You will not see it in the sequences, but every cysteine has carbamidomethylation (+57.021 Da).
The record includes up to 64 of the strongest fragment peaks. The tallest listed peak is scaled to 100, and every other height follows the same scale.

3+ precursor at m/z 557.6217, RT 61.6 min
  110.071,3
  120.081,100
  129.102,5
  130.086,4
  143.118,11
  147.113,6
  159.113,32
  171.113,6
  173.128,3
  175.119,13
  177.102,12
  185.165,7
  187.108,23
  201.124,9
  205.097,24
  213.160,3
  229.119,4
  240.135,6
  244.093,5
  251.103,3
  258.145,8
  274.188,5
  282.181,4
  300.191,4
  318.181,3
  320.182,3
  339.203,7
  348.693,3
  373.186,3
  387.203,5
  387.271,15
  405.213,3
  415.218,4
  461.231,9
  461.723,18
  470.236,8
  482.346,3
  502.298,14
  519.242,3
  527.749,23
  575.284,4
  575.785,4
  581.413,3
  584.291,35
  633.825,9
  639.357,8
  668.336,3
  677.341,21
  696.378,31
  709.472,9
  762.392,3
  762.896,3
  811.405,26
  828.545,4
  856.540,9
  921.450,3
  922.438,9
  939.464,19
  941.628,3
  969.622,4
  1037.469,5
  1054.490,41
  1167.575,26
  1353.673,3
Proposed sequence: FGISVLDQN[+0.9840]GHDLVR
Certainty: 99%
Chemical formula: C73H115N21O24
Precursor error: +0.5 ppm
Matched intensity: 91%
Backbone bonds with an ion: 14 of 14
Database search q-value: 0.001
Order not fixed by the main ion series: none
Peak assignments: imm. F = 120.081 | y9+ = 1054.490 | y10++ = 584.291 | SV-CO internal = 159.113 | y6+ = 696.378 | y7+ = 811.405 | y10+ = 1167.575 | b2+ = 205.097 | y9++ = 527.749 | SV internal = 187.108 | y12++ = 677.341 | y8+ = 939.464 | y8-NH3++ = 461.723 | y3+ = 387.271 | y4+ = 502.298 | y1+ = 175.119 | a2+ = 177.102 | GI-CO internal = 143.118 | y8-H2O++ = 461.231 | y11++ = 633.825 | y8-NH3+ = 922.438 | IS internal = 201.124 | GIS internal = 258.145 | y8++ = 470.236 | y5+ = 639.357 | VL-CO internal = 185.165 | GI internal = 171.113 | GIS-H2O internal = 240.135 | y2+ = 274.188 | y9-NH3+ = 1037.469 | b4-H2O+ = 387.203 | DQ internal = 244.093 | ISV internal = 300.191 | y10-H2O++ 13C = 575.785 | ISV-H2O internal = 282.181 | y10-H2O++ = 575.284 | LD internal = 229.119 | SVLD internal = 415.218 | imm. H = 110.071 | IS-CO internal = 173.128 | y14++ 13C = 762.896 | b3+ = 318.181 | y6++ = 348.693 | y12-H2O++ = 668.336 | y8-H2O+ = 921.450 | y14++ = 762.392 | VL internal = 213.160 | y5++ = 320.182 | y12+ = 1353.673 | b4+ = 405.213

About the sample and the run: This one is from Dehalobacter restrictus. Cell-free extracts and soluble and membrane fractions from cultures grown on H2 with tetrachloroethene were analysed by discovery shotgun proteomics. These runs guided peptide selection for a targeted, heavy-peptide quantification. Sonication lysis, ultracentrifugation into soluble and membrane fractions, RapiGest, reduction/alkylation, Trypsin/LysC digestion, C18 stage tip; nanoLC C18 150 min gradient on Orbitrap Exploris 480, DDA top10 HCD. Digestion was done with trypsin. Fragment spectra were generated by HCD and measured on Orbitrap Exploris 480.